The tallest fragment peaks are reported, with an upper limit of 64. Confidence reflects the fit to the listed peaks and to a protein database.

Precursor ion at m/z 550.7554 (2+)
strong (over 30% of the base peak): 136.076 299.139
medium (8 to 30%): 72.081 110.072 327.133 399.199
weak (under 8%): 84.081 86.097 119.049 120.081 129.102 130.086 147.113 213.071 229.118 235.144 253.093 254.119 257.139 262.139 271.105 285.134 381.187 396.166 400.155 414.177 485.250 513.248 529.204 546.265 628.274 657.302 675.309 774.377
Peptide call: YYVEFHDK (99%)
Mods: none | Molecular formula: C53H69N11O15 | Calculated mass: 1099.4975 Da | Explained intensity: 90% | Cleavages seen: 6 of 7 | From protein: Arginine--tRNA ligase (argS, A0ABM9MSD0) | Neutral mass: 1099.496 Da
Interpreted peaks: 72.08 is imm V; 84.08 is imm K-NH3; 110.07 is imm H; 120.08 is imm F; 129.10 is y1-H2O; 130.09 is y1-NH3; 136.08 is imm Y; 147.11 is y1; 229.12 is VE internal; 253.09 is HD internal; 257.14 is FH-CO internal; 262.14 is y2; 285.13 is FH internal; 299.14 is a2; 327.13 is b2; 381.19 is y3-H2O; 396.17 is EFH-H2O internal; 399.20 is y3; 414.18 is EFH internal; 513.25 is VEFH internal; 529.20 is EFHD internal; 546.27 is y4; 657.30 is y5-H2O; 675.31 is y5; 774.38 is y6

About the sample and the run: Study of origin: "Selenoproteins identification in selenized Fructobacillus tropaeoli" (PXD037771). The biological material was derived from Fructobacillus tropaeoli. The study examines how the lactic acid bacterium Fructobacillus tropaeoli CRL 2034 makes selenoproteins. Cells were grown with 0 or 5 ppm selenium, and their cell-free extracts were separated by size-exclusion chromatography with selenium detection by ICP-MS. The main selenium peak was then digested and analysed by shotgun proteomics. The sample: strain: CRL 2034; material: cell-free extract; medium: MRSf; time: 24 h growth; extract: size-exclusion chromatography selenium peak fraction, trypsin digest. Protease used: trypsin. Fragmentation: HCD; instrument: Q Exactive HF.